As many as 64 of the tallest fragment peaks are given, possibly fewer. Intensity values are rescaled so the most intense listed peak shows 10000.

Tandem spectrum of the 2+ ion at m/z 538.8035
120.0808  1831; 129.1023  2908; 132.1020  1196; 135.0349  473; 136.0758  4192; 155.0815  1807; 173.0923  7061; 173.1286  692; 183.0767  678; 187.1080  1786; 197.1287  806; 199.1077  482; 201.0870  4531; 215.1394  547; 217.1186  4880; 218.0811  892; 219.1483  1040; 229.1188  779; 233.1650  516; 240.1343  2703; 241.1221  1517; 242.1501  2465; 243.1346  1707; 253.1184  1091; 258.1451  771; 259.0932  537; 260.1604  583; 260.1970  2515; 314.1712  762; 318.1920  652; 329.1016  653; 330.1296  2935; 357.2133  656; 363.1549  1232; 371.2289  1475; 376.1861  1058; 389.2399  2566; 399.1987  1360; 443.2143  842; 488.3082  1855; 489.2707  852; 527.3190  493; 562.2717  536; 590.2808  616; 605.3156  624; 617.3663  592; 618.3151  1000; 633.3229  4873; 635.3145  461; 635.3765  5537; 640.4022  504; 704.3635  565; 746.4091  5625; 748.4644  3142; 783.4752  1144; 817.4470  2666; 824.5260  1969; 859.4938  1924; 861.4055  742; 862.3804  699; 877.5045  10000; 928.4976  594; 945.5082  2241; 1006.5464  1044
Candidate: KEFEVIAQI [0.99]
Mods: none
Formula: C50H81N11O15
Error: +1.0 ppm
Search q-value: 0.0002
Protein: Ral guanine nucleotide dissociation stimulator (RALGDS, Q12967)
Protein positions: 597-605
Species: Homo sapiens
Residues the ladder does not order: K1-E2, F3-V5
Assignments: 132.10: y1, 260.16: y2, 258.15: b2, 633.32: b5, 746.41: b6, 817.45: b7, 945.51: b8, 242.15: y2-H2O, 243.13: y2-NH3, 314.17: y3-NH3, 240.13: b2-H2O, 376.19: FEV internal, 489.27: FEVI internal, 120.08: immonium F

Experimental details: The sample was taken from Homo sapiens. The sample: material: primary tumor tissue (large intestine); clinical group: mucinous adenocarcinoma; extract: HLA class I peptides (W6/32 immunoprecipitation). Enzyme: none (no digestion step). The instrument was Orbitrap Ascend.